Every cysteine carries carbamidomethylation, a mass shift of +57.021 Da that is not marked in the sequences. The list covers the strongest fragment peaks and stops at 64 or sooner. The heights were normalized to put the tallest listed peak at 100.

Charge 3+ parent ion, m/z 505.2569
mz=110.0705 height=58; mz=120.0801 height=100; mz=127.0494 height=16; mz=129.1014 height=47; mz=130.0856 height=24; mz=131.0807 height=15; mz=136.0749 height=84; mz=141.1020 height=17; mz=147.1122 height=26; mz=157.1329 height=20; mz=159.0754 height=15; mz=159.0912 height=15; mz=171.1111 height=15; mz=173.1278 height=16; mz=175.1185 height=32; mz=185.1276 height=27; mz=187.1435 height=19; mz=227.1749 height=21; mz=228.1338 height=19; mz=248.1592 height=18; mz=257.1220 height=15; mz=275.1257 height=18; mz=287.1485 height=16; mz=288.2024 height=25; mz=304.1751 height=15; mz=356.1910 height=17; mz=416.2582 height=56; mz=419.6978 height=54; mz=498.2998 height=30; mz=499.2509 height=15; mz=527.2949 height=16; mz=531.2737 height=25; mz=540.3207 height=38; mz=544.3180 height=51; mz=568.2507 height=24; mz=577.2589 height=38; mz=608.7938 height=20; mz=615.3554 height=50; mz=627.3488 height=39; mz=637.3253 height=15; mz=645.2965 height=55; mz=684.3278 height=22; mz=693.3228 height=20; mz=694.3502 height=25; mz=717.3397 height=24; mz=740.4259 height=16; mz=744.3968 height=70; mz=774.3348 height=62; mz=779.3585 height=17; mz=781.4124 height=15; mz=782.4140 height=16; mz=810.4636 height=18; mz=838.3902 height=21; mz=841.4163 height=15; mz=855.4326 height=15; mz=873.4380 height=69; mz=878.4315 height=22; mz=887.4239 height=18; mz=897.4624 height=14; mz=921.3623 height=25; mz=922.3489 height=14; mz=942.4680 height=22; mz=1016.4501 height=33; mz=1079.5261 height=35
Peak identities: 147.1122 = y1 +K; 248.1592 = y2 +T; 498.2998 = y4 +HL; 627.3488 = y5 +E; 740.4259 = y6 +L; 304.1751 = b2 +FR; 645.2965 = b5 +PED; 774.3348 = b6 +E; 887.4239 = b7 +L; 1016.4501 = b8 +E; 577.2589 = b9^2 +H; 684.3278 = b11^2 +LT; 129.1014 = y1-H2O; 130.0856 = y1-NH3; 287.1485 = b2-NH3; 257.1220 = b4-NH3^2; 568.2507 = b9-H2O^2; 499.2509 = precursor-H2O^3; 110.0705 = immonium H; 120.0801 = immonium F
Interpretation: FRPEDELEHLTK
ID confidence: 99%
Mods: none
Monoisotopic mass: 1512.7573 Da
Mass error: -5.5 ppm
Bonds covered: 8 of 11
Organism: Homo sapiens
Precursor neutral mass: 1512.749 Da
Residues the ladder does not order: F1-R2, P3-D5

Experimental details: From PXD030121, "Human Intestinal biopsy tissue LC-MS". Material from Homo sapiens was analysed. Recorded for this sample: material: colon biopsy tissue; clinical group: severe ulcerative colitis; treatment: none (no infliximab history). The protease here was trypsin. Instrument and fragmentation method: Orbitrap Exploris 480, HCD.